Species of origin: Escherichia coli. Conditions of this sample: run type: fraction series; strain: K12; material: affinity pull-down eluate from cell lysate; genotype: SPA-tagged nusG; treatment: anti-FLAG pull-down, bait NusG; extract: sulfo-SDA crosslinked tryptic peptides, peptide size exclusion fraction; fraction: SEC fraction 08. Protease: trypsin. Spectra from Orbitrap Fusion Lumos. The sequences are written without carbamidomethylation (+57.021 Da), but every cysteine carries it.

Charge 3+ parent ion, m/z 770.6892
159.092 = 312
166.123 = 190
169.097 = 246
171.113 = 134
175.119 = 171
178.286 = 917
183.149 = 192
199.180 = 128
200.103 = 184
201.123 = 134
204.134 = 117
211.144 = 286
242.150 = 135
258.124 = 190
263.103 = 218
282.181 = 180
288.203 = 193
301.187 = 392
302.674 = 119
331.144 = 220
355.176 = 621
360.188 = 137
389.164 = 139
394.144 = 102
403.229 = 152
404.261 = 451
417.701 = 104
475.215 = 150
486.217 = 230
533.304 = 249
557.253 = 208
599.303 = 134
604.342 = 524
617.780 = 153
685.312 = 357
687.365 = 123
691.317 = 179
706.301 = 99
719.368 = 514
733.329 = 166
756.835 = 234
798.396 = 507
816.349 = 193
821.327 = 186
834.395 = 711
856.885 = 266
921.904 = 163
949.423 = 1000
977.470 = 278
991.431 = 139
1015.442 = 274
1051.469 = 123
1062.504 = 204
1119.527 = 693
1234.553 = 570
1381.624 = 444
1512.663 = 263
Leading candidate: IPAWMAQMFDGLDDDAETRK (99%)
Modified residues: none
Calculated mass: 2309.0457 Da
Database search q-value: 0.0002
Protein match: 5,10-methylenetetrahydrofolate reductase (metF, P0AEZ1)
Species: Escherichia coli
Neutral mass: 2309.046 Da
Peaks accounted for: {"y3": 404.26, "y4": 533.30, "y5": 604.34, "y5^2+": 302.67, "y6": 719.37, "y6^2+": 360.19, "y7": 834.40, "y7^2+": 417.70, "y8": 949.42, "y8^2+": 475.22, "y9": 1062.50, "y10": 1119.53, "y11": 1234.55, "y11^2+": 617.78, "y12": 1381.62, "y12^2+": 691.32, "y13": 1512.66, "y13^2+": 756.84, "y16^2+": 921.90, "b2": 211.14, "b3": 282.18, "b5": 599.30, "b7": 798.40, "a2": 183.15, "int PA": 169.10, "int GL": 171.11, "int AQ": 200.10, "int AW": 258.12, "int FD": 263.10, "int MAQ": 331.14, "int PAW": 355.18, "int AWM": 389.16, "int MFD": 394.14, "int PAWM": 486.22, "int PAWMA": 557.25, "int PAWMAQ": 685.31, "Imm-W": 159.09}